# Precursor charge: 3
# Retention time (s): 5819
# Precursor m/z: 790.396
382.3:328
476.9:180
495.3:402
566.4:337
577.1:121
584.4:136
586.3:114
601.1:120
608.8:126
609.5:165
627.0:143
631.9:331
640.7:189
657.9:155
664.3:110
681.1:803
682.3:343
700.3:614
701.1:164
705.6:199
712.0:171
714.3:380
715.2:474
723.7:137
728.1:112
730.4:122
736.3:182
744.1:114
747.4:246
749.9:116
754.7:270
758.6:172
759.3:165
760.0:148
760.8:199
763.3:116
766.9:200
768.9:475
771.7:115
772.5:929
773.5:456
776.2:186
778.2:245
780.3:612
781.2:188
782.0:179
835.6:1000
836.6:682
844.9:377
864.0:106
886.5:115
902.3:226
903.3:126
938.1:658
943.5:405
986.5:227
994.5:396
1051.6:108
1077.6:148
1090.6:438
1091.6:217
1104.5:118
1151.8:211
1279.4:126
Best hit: YDGNHIPGSPLQFYVDAINSR(+6)
Assignment confidence: firm
Modified residues: a heavy SILAC label on R21; Molecular formula: C100[13C]6H155N29O33; Monoisotopic mass: 2368.1543 Da; Share of listed intensity explained: 44%; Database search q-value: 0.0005; Organism: Mus musculus; Precursor neutral mass: 2368.166 Da
Ion assignments: 382.3 y3 | 495.3 y4 | 566.4 y5 | 640.7 b12++ or y17+++ | 700.3 b6 | 701.1 b6 M+1 | 714.3 b13++ | 715.2 y12++ | 758.6 y13++ | 780.3 y7 | 781.2 y7 M+1 | 835.6 y15++ | 844.9 b15++ | 902.3 b16++ | 938.1 b17++ | 943.5 y8 | 994.5 b18++ | 1051.6 b19++ | 1090.6 y9 | 1091.6 y9 M+1

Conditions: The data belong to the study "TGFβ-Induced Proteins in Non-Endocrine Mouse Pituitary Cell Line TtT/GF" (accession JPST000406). The sample was obtained from Mus musculus. TtT/GF cells SILAC-labelled (light Arg/Lys vs 13C6 Arg/Lys); vehicle (light) mixed with TGFβ or SB431542 (heavy) samples; proteins fractionated into about 24 fractions; LC-MS/MS on LTQ Orbitrap. Digestion was done with trypsin. The peptides were measured on LTQ Orbitrap. MS2 resolution: low (0.5 m/z tolerance).